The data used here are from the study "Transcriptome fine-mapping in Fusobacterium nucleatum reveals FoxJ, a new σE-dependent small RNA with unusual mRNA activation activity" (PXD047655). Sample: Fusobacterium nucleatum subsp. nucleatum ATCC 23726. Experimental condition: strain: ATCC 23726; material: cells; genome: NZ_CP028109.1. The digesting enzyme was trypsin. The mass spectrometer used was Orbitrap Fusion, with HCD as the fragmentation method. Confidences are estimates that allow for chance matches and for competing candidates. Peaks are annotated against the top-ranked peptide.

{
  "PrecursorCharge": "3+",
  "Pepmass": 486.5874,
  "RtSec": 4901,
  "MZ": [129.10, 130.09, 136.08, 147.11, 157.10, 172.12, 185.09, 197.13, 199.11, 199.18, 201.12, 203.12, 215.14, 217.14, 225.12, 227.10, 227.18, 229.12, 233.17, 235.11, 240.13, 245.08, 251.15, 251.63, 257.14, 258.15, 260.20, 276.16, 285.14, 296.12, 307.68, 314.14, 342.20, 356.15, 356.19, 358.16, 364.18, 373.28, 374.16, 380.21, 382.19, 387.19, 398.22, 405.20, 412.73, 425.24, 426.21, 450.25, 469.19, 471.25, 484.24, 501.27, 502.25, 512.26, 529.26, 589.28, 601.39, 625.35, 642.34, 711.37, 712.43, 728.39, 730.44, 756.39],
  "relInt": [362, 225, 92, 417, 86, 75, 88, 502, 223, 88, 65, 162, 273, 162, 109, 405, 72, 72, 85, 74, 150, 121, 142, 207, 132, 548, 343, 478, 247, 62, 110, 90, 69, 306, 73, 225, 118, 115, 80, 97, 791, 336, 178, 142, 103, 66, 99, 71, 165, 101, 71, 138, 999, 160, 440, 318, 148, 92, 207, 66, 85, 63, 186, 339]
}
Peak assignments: y(1)+ 147.11 | y(2)+ 276.16 | y(3)+ 405.20 | y(4)+ 502.25 | y(4)++ 251.63 | y(5)+ 589.28 | b(3)+ 382.19 | b(4)+ 529.26 | b(5)+ 642.34 | b(6)+ 756.39 | y(1)-H2O+ 129.10 | y(1)-NH3+ 130.09 | y(2)-H2O+ 258.15 | y(3)-H2O+ 387.19 | y(4)-H2O+ 484.24 | b(3)-H2O+ 364.18 | a(2)+ 217.14 | a(4)+ 501.27 | a(6)+ 728.39 | int. SP-CO 157.10 | int. SP 185.09 | int. PE-CO 199.11 | int. LS 201.12 | int. PE 227.10 | int. IH 251.15 | int. HF-CO 257.14 | int. HF 285.14 | int. SPE-H2O 296.12 | int. SPE 314.14 | int. PEE 356.15 | int. IHF 398.22 | int. HFIN 512.26
Proposed sequence: MIHFINLSPEEK [confident]
Molecular formula: C66H104N16O19S
Monoisotopic mass: 1456.7384 Da
Share of listed intensity explained: 67%
Source protein: FAD dependent oxidoreductase (glpO, D5RC44)
Precursor neutral mass: 1456.740 Da